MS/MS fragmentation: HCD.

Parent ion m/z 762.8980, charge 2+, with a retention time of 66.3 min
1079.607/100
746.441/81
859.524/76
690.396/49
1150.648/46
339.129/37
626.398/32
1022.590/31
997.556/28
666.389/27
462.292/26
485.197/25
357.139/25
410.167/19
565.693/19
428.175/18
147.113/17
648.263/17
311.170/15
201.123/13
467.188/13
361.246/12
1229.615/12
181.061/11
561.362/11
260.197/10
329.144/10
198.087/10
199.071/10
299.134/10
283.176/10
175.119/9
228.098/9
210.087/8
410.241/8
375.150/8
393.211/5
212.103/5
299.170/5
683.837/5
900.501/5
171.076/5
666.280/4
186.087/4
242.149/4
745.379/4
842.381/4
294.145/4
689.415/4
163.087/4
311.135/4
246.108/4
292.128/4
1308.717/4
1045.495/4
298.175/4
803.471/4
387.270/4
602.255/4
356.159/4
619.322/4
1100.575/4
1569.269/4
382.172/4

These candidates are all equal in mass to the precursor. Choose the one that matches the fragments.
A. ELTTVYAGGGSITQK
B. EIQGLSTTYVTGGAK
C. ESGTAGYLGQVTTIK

Select C (ESGTAGYLGQVTTIK).

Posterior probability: 99%
Peaks accounted for:
y10	1079.607
y7	746.441
y8	859.524
y11	1150.648
y9	1022.590
y4	462.292
b6-H2O	485.197
b4-H2O	357.139
b5-H2O	428.175
y1	147.113
b7-H2O	648.263
internal VT	201.123
y3	361.246
y5	561.362
y2	260.197
b2-H2O	199.071
b4	375.150
internal LGQ	299.170
internal GQ	186.087
y6	689.415
a3	246.108
internal AGY	292.128
y13	1308.717
b11-H2O	1045.495